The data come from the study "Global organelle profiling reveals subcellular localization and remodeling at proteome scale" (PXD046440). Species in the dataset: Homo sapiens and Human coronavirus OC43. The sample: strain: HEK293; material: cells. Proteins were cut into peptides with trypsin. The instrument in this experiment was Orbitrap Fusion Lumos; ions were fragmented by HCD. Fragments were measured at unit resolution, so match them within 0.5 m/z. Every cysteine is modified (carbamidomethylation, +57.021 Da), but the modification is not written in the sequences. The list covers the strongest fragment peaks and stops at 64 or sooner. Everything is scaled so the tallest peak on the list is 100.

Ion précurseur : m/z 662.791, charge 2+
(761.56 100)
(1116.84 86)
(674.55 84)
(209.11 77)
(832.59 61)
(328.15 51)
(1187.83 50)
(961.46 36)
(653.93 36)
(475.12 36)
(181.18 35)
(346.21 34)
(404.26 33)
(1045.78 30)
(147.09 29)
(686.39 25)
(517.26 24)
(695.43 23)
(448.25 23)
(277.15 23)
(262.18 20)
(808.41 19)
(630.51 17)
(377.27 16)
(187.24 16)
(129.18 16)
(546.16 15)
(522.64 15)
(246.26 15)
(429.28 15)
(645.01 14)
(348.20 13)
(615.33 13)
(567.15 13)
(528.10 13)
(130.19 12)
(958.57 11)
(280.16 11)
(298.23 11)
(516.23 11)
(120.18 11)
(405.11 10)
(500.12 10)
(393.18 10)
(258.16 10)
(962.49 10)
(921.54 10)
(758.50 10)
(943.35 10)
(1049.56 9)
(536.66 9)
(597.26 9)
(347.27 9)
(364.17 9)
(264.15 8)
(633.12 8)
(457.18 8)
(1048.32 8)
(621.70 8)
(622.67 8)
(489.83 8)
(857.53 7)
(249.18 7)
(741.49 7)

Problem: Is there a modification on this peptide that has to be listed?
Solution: Yes, the peptide carries oxidation on M3.

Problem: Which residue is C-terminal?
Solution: Lysine, symbol K.

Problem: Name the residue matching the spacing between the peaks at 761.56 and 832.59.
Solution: The separation is 71.03, consistent with alanine (A) at residue mass 71.04.

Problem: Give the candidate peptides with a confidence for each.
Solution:
* ESM[Oxidation]EASPEAMVK - 99%

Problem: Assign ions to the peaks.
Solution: 129.18 [y1-H2O], 147.09 [y1], 246.26 [y2], 346.21 [b3-H2O], 364.17 [b3], 377.27 [y3], 448.25 [y4], 475.12 [b4-H2O], 546.16 [b5-H2O], 633.12 [b6-H2O], 653.93 [precursor-H2O 2+], 674.55 [y6], 761.56 [y7], 832.59 [y8], 961.46 [y9], 962.49 [y9 isotope]

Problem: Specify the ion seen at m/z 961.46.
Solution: m/z 961.46 is assigned as y9, that is, the last 9 residues (EASPEAMVK), charge 1+.

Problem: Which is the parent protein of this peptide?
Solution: MAP7 domain-containing protein 3 (MAP7D3, Q8IWC1, Homo sapiens), residues 436 to 447.

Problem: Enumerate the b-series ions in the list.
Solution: b3.

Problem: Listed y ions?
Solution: y1, y2, y3, y4, y6, y7, y8 and y9.